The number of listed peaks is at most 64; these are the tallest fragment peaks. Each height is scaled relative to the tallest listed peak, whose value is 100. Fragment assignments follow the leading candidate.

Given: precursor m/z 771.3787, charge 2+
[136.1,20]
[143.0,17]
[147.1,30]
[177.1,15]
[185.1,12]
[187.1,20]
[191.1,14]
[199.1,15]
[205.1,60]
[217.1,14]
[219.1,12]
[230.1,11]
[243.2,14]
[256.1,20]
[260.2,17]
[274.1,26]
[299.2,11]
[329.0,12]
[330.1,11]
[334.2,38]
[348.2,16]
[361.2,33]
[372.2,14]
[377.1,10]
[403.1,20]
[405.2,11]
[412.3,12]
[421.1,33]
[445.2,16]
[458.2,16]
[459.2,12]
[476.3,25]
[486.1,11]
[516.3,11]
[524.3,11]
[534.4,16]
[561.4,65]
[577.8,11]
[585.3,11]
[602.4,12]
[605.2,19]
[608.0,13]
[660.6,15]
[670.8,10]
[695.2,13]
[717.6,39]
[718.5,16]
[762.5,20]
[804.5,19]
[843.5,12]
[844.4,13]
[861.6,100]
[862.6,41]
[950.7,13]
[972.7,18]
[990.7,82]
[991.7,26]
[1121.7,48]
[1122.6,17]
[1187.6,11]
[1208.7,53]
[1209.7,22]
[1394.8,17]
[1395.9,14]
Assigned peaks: 147.1 (y(1)), 177.1 (a(2)), 187.1 (b(2)-H2O), 205.1 (b(2)), 260.2 (y(2)), 334.2 (b(3)), 361.2 (y(3)), 403.1 (y(8)^2+ or b(4)-H2O), 421.1 (b(4)), 524.3 (a(5)), 561.4 (y(5)), 605.2 (y(12)^2+), 660.6 (y(6)), 717.6 (y(7)), 718.5 (y(7) isotope), 762.5 (p-H2O^2+), 804.5 (y(8)), 861.6 (y(9)), 862.6 (y(9) isotope), 990.7 (y(10)), 991.7 (y(10) isotope), 1121.7 (y(11)), 1122.6 (y(11) isotope), 1208.7 (y(12)), 1209.7 (y(12) isotope), 1394.8 (y(14)), 1395.9 (y(14) isotope)
Putative peptide: FGESMEGSGVSLTLK (prob. 0.99)
Chemical formula: C66H108N16O24S
Calculated monoisotopic mass: 1540.7443 Da
Precursor error: -0.9 ppm
Bond coverage: 13 of 14
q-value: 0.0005
Source protein: Fibronectin type III domain protein (Ccel_0648, B8I7A5)
Protein's organism: Ruminiclostridium cellulolyticum
Residues whose order the peaks leave open: S11-L12

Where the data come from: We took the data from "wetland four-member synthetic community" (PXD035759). Conditions of this sample: organism: Ruminiclostridium cellulolyticum + Desulfovibrio vulgaris + Methanospirillum hungatei + Methanosaeta concilii; strain: H10 + Hildenborough + JF-1 + GP6; material: cells (quad-culture cell pellet); medium: modified VM medium with 10 g/L cellulose. Enzyme used for proteolysis: trypsin. Instrument: LTQ Orbitrap Elite, HCD. Low-resolution MS/MS; allow 0.5 m/z on fragment masses.